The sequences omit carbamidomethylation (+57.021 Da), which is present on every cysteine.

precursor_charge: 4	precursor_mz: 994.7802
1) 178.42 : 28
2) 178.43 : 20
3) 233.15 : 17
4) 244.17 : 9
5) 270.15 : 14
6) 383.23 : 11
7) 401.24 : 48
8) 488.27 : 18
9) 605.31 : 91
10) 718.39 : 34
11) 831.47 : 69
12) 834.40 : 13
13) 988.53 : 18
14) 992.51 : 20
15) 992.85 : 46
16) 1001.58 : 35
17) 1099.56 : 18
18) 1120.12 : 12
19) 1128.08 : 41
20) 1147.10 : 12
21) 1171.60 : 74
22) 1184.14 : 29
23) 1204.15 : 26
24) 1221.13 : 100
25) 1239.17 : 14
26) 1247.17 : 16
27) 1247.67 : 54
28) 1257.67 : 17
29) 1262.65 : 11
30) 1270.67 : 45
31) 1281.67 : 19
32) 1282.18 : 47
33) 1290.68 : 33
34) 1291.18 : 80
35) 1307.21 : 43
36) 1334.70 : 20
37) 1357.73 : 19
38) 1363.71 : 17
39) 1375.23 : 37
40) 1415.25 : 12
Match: AGVKLEVANM[Oxidation]QAELVAKPSVSVEFVTNM[Oxidation]GIIIPDFAR, probability 90%
Molecular formula: C177H291N45O54S2
Precursor error: +1.7 ppm
Share of listed intensity explained: 36%
Cleavages seen: 9 of 36
Measured neutral mass: 3975.092 Da
Order not fixed by the main ion series: A1-V15, A16-E23, N27-M28, G29-I30, P33-R37
Peak labels:
  605.31 y5+
  718.39 y6+ +I
  831.47 y7+ +I
  1001.58 y9+ +GI
  1262.65 y11+ +NM[Oxidation]
  1363.71 y12+ +T
  1204.15 y22++
  1184.14 b23++
  1257.67 b24++ +F
  1307.21 b25++ +V
  1357.73 b26++ +T
  992.51 b28+++ +NM[Oxidation]
  992.85 b28+++ iso1

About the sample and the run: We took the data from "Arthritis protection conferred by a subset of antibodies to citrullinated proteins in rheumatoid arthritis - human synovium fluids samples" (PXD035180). Taxonomy: Homo sapiens. Experimental condition: material: synovial fluid, immunoprecipitated; clinical group: rheumatoid arthritis. The enzyme used for digestion was trypsin. Mass spectrometer: Orbitrap Fusion Lumos. Fragmentation method: HCD.